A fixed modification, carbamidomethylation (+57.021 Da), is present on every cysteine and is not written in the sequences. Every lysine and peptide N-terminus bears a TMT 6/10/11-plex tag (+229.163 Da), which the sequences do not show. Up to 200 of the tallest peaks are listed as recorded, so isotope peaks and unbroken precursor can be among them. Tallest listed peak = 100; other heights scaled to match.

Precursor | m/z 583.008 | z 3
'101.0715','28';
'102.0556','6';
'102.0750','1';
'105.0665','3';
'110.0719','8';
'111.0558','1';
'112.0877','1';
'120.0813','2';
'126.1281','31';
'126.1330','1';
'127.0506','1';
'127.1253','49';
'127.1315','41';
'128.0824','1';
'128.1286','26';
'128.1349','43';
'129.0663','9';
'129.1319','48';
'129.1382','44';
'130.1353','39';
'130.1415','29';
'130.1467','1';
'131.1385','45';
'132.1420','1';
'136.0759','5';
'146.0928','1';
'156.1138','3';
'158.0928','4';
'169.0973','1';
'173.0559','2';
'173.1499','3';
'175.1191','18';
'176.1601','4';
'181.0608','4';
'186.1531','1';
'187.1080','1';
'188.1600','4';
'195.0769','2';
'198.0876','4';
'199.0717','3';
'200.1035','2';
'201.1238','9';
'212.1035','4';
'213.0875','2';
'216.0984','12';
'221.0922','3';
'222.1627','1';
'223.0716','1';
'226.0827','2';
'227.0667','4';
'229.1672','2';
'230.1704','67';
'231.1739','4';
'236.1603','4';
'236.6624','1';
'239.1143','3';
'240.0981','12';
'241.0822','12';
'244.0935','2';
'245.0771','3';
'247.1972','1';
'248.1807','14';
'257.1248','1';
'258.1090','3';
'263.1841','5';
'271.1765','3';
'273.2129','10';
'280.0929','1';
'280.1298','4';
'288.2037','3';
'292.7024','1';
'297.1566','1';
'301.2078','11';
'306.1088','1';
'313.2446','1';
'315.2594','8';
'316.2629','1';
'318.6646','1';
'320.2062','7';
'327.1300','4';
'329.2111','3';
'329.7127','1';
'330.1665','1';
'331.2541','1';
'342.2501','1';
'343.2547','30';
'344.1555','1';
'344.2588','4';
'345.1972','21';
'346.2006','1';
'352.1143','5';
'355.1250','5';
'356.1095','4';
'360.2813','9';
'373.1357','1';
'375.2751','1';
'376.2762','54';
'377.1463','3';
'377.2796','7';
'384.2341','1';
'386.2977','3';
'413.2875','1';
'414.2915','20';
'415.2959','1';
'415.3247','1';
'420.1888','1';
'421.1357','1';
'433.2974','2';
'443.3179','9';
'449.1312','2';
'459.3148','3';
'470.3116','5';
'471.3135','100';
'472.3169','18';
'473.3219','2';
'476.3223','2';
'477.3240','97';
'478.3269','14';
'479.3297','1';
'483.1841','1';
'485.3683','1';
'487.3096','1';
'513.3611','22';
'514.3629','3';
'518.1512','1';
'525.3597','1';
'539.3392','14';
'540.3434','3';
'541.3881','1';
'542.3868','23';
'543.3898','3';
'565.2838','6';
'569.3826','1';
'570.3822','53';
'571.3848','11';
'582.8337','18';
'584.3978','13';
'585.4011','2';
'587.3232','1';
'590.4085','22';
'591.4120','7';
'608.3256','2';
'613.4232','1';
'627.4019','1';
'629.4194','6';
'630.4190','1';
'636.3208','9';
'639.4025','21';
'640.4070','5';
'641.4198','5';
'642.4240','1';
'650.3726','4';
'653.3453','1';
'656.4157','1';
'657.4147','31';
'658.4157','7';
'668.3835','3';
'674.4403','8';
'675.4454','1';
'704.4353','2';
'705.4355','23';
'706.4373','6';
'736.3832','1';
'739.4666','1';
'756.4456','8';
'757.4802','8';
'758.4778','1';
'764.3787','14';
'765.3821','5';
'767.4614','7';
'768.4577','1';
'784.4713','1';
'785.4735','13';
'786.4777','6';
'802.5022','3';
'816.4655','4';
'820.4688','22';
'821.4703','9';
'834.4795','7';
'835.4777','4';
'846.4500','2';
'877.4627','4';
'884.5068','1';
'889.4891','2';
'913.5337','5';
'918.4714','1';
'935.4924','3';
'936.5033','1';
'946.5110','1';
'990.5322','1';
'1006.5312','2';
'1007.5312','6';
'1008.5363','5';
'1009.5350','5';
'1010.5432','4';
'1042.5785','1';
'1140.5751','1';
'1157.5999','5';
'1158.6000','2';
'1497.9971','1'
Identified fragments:
101.0715 Q immonium
102.0556 E immonium
102.0750 Q immonium isotope
126.1281 reporter ion
126.1330 reporter ion
127.1253 reporter ion
127.1315 reporter ion
128.1286 reporter ion
128.1349 reporter ion
129.1319 reporter ion
129.1382 reporter ion
130.1353 reporter ion
130.1415 reporter ion
130.1467 reporter ion
131.1385 reporter ion
132.1420 reporter ion isotope
169.0973 int(VS-H2O)
187.1080 int(VS)
198.0876 int(SQ-H2O)
216.0984 int(SQ)
227.0667 int(ED-H2O)
230.1704 whole tag
231.1739 whole tag isotope
240.0981 int(QE-H2O)
245.0771 int(ED)
257.1248 int(QQ)
258.1090 int(QE)
315.2594 a1
316.2629 a1 isotope
330.1665 int(DIT)
343.2547 b1
344.1555 int(SQQ)
344.2588 b1 isotope
355.1250 int(QED-H2O)
373.1357 int(QED)
376.2762 y1
377.2796 y1 isotope
443.3179 a2
459.3148 y2-H2O
471.3135 b2
472.3169 b2 isotope
473.3219 b2 2nd isotope
477.3240 y2
478.3269 y2 isotope
479.3297 y2 2nd isotope
542.3868 a3
543.3898 a3 isotope
570.3822 b3
571.3848 b3 isotope
590.4085 y3
591.4120 y3 isotope
629.4194 a4
630.4190 a4 isotope
639.4025 b4-H2O
640.4070 b4-H2O isotope
657.4147 b4
658.4157 b4 isotope
705.4355 y4
706.4373 y4 isotope
757.4802 a5
758.4778 a5 isotope
767.4614 b5-H2O
768.4577 b5-H2O isotope
785.4735 b5
786.4777 b5 isotope
816.4655 y5-H2O
834.4795 y5
835.4777 y5 isotope
913.5337 b6
1042.5785 b7
1140.5751 b8-NH3
1157.5999 b8
1158.6000 b8 isotope
Call: LQVSQQEDITK
P(correct): 0.99
Could also be: -
Modifications: only the fixed ones | Share of listed intensity explained: 70% | Cleavages seen: 10 of 10 | Organism: Mus musculus | Measured neutral mass: 1746.002 Da
Further peaks fit a co-eluting peptide: DGYAQILR/2 at m/z 582.83, with y1 175.1191, y2 288.2037, b3 565.2838, b4 636.3208, b5 764.3787, y7 820.4688, b6 877.4627

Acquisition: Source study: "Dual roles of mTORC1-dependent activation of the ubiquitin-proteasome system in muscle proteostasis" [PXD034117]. Sampled organism(s): Mus musculus. Conditions of this sample: material: skeletal muscle. The protease used was trypsin. The spectra were recorded on Q Exactive HF.